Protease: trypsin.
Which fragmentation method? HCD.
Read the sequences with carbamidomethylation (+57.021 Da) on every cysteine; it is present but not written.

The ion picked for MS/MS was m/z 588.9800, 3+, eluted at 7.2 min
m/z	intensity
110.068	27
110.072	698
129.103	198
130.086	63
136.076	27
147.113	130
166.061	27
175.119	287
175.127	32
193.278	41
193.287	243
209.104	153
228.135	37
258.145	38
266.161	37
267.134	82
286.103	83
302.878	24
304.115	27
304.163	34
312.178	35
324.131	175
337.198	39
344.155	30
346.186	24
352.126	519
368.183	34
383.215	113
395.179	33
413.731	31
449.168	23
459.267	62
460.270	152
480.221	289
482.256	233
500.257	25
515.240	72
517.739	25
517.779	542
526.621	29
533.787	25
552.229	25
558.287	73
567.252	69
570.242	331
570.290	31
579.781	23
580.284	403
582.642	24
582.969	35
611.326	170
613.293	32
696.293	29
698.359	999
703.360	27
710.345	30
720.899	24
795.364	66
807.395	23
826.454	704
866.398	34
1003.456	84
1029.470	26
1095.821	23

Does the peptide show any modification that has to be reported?
No modification to report.

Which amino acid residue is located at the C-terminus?
Arginine (R).

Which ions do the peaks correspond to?
175.119 -> y1 | 312.178 -> y2 | 383.215 -> y3 | 611.326 -> y5 | 698.359 -> y6 | 826.454 -> y7 | 413.731 -> y7^2 | 482.256 -> y8^2 | 517.779 -> y9^2 | 304.163 -> b3 | 460.270 -> b4 | 129.103 -> a2 | 209.104 -> int AH | 266.161 -> int HK | 324.131 -> int DAH | 337.198 -> int AHK | 110.072 -> immonium H

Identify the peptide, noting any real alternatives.
GVFRRDAHKSEVAHR (fairly confident)

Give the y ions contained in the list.
y1, y2, y3, y5, y6, y7, y8 and y9.

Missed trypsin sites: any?
Uncut after R4, R5 and K9; total 3.

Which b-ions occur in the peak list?
b3 and b4.